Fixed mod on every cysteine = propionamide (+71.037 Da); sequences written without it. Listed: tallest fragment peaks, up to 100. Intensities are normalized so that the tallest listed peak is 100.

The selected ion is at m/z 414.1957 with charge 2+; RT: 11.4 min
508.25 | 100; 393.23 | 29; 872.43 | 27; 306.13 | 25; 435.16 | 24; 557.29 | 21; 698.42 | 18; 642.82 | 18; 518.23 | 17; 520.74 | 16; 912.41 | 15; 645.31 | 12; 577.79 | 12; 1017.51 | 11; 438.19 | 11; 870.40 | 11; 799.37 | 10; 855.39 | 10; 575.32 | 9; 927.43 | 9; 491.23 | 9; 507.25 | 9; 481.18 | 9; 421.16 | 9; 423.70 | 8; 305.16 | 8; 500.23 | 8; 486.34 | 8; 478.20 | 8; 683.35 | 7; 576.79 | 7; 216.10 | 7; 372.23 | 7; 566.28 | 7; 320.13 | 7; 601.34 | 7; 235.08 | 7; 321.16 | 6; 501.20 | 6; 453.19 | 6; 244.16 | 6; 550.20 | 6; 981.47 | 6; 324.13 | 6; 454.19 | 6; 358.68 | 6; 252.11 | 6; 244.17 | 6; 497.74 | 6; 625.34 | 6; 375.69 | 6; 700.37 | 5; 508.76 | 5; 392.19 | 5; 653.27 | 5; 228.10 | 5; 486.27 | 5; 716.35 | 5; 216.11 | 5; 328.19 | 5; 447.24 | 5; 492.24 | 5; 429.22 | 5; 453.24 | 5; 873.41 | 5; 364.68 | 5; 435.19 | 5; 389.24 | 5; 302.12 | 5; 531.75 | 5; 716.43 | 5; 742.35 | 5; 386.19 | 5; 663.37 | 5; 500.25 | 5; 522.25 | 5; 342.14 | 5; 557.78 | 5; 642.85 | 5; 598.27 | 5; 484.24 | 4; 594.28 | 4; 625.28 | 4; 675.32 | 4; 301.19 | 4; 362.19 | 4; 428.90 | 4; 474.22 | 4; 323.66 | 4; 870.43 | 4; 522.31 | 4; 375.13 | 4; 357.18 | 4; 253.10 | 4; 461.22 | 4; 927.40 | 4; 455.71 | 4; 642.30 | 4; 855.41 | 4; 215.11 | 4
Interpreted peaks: [(393.23, "y3"), (508.25, "y4"), (645.31, "y5"), (716.35, "y6"), (358.68, "y6 2+"), (320.13, "b3"), (435.16, "b4"), (653.27, "b6"), (305.16, "y2-NH3"), (491.23, "y4-NH3"), (302.12, "b3-H2O"), (625.28, "a6"), (324.13, "internal-AHD")]
Candidates, best first:
#1 [-18.0106]-EAHDAFR - fairly high, 85%
Monoisotopic mass: 826.3722 Da; Bond coverage: 5 of 6; From protein: Spectrin alpha chain, non-erythrocytic 1 (SPTAN1, Q13813); Residues: 2131-2137; Order taken from the database: A5-F6

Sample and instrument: Species sampled: Homo sapiens. Conditions of this sample: material: cerebral cortex; clinical group: Alzheimer disease; extract: sarkosyl-insoluble fraction. Proteolytic enzyme: trypsin. Instrument for these spectra: timsTOF Pro.